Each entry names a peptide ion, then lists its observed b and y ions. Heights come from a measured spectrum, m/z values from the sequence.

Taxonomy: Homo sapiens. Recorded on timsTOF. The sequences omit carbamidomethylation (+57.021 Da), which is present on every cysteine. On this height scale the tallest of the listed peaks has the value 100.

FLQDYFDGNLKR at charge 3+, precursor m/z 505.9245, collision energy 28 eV
Mz=261.160 | h=2.93 | ion=b2
Mz=294.185 | h=14.10 | ion=y5^2
Mz=303.214 | h=8.51 | ion=y2
Mz=351.698 | h=12.30 | ion=y6^2
Mz=389.218 | h=13.06 | ion=b3
Mz=416.298 | h=14.00 | ion=y3
Mz=425.233 | h=38.04 | ion=y7^2
Mz=504.245 | h=4.73 | ion=b4
Mz=506.764 | h=42.29 | ion=y8^2
Mz=530.341 | h=8.61 | ion=y4
Mz=564.278 | h=93.55 | ion=y9^2
Mz=587.362 | h=85.99 | ion=y5
Mz=628.307 | h=53.81 | ion=y10^2
Mz=667.309 | h=5.58 | ion=b5
Mz=684.849 | h=34.45 | ion=y11^2
Mz=702.389 | h=100.00 | ion=y6
Mz=814.377 | h=8.04 | ion=b6
Mz=849.458 | h=69.73 | ion=y7
Mz=986.425 | h=4.92 | ion=b8
Mz=1012.521 | h=5.49 | ion=y8
Mz=1100.468 | h=8.14 | ion=b9
Mz=1127.548 | h=16.85 | ion=y9
Mz=1255.607 | h=2.55 | ion=y10

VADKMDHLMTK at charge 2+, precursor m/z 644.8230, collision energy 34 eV
Mz=286.140 | h=61.52 | ion=b3
Mz=414.235 | h=59.81 | ion=b4
Mz=492.285 | h=90.58 | ion=y4
Mz=629.344 | h=46.14 | ion=y5
Mz=660.302 | h=91.46 | ion=b6
Mz=744.371 | h=57.28 | ion=y6
Mz=797.361 | h=75.20 | ion=b7
Mz=875.411 | h=31.62 | ion=y7
Mz=910.445 | h=28.20 | ion=b8
Mz=1003.506 | h=65.82 | ion=y8
Mz=1041.486 | h=100.00 | ion=b9
Mz=1118.533 | h=60.69 | ion=y9
Mz=1142.533 | h=51.27 | ion=b10

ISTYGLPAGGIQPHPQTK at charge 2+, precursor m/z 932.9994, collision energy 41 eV
Mz=522.256 | h=58.15 | ion=b5
Mz=635.340 | h=97.66 | ion=b6
Mz=707.383 | h=58.15 | ion=y6
Mz=732.393 | h=38.38 | ion=b7
Mz=1230.659 | h=100.00 | ion=y12
Mz=1392.727 | h=54.64 | ion=b14

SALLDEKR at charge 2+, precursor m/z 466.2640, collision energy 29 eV
Mz=272.160 | h=27.61 | ion=b3
Mz=303.214 | h=31.35 | ion=y2
Mz=385.245 | h=25.76 | ion=b4
Mz=432.257 | h=73.14 | ion=y3
Mz=500.271 | h=42.53 | ion=b5
Mz=547.283 | h=100.00 | ion=y4
Mz=629.314 | h=12.68 | ion=b6
Mz=660.367 | h=61.96 | ion=y5
Mz=773.452 | h=87.70 | ion=y6
Mz=844.489 | h=26.49 | ion=y7

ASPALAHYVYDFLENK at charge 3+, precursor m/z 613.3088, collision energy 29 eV
Mz=261.156 | h=100.00 | ion=y2
Mz=406.208 | h=35.06 | ion=b8^2
Mz=455.743 | h=18.97 | ion=b9^2
Mz=464.724 | h=49.41 | ion=y7^2
Mz=503.282 | h=41.94 | ion=y4
Mz=650.351 | h=55.18 | ion=y5
Mz=664.320 | h=70.70 | ion=y10^2
Mz=756.380 | h=43.68 | ion=y12^2
Mz=765.378 | h=39.09 | ion=y6
Mz=791.899 | h=40.80 | ion=y13^2
Mz=811.410 | h=37.35 | ion=b8
Mz=840.425 | h=77.00 | ion=y14^2
Mz=883.941 | h=28.74 | ion=y15^2
Mz=910.478 | h=25.29 | ion=b9
Mz=928.441 | h=22.41 | ion=y7
Mz=1027.510 | h=47.71 | ion=y8
Mz=1190.573 | h=25.29 | ion=y9
Mz=1327.632 | h=34.47 | ion=y10

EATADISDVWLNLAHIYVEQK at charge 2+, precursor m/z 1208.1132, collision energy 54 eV
Mz=373.172 | h=80.62 | ion=b4
Mz=404.214 | h=74.51 | ion=y3
Mz=488.199 | h=59.18 | ion=b5
Mz=503.282 | h=97.95 | ion=y4
Mz=601.283 | h=62.26 | ion=b6
Mz=666.346 | h=100.00 | ion=y5
Mz=803.342 | h=58.15 | ion=b8
Mz=902.410 | h=93.90 | ion=b9
Mz=987.526 | h=40.82 | ion=y8
Mz=1214.653 | h=79.59 | ion=y10
Mz=1315.616 | h=31.64 | ion=b12
Mz=1499.738 | h=33.67 | ion=b14

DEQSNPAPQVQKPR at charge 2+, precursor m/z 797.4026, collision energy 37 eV
Mz=272.172 | h=75.83 | ion=y2
Mz=373.135 | h=75.83 | ion=b3
Mz=400.267 | h=71.78 | ion=y3
Mz=460.167 | h=61.28 | ion=b4
Mz=528.325 | h=33.86 | ion=y4
Mz=574.210 | h=31.45 | ion=b5
Mz=627.394 | h=57.28 | ion=y5
Mz=671.263 | h=100.00 | ion=b6
Mz=742.300 | h=37.08 | ion=b7
Mz=755.452 | h=87.11 | ion=y6
Mz=852.505 | h=47.58 | ion=y7
Mz=923.542 | h=38.72 | ion=y8
Mz=967.412 | h=56.45 | ion=b9
Mz=1020.595 | h=51.61 | ion=y9
Mz=1066.480 | h=41.14 | ion=b10
Mz=1134.638 | h=33.86 | ion=y10
Mz=1194.539 | h=48.39 | ion=b11
Mz=1221.670 | h=30.64 | ion=y11